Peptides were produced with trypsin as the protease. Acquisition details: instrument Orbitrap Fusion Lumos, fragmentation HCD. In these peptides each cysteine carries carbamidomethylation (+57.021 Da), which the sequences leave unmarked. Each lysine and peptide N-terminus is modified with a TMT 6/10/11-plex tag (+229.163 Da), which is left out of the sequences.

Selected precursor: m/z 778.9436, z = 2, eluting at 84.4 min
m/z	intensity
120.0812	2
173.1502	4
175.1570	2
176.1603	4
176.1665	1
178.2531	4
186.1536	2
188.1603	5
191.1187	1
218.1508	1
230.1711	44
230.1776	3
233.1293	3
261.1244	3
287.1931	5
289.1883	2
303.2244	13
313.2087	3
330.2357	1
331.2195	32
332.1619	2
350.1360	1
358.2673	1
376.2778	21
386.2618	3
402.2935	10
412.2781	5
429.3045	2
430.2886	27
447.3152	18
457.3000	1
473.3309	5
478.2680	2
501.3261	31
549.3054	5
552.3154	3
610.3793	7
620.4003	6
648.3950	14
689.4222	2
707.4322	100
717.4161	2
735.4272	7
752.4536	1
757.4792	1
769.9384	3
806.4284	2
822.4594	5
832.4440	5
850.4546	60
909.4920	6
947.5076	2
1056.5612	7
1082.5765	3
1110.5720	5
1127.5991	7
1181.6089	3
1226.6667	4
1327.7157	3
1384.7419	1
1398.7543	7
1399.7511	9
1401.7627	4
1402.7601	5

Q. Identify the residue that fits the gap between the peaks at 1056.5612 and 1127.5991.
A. Peak-to-peak difference 71.0379; matches alanine (A), residue mass 71.0371.

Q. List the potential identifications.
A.
#1 TVAFSDPYAK | 99%

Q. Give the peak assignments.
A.
- 376.28: y1
- 447.32: y2
- 610.38: y3
- 707.43: y4
- 822.46: y5
- 909.49: y6
- 1056.56: y7
- 1127.60: y8
- 1226.67: y9
- 331.22: b1
- 430.29: b2
- 501.33: b3
- 648.40: b4
- 735.43: b5
- 850.45: b6
- 947.51: b7
- 1110.57: b8
- 1181.61: b9
- 358.27: y1-H2O
- 429.30: y2-H2O
- 689.42: y4-H2O
- 412.28: b2-H2O
- 717.42: b5-H2O
- 832.44: b6-H2O
- 303.22: a1
- 402.29: a2
- 473.33: a3
- 620.40: a4
- 1082.58: a8
- 769.94: parent-H2O(2+)
- 233.13: internal PY-CO
- 261.12: internal PY
- 332.16: internal PYA
- 350.14: internal FSD
- 120.08: immonium F
- 230.17: cleaved tag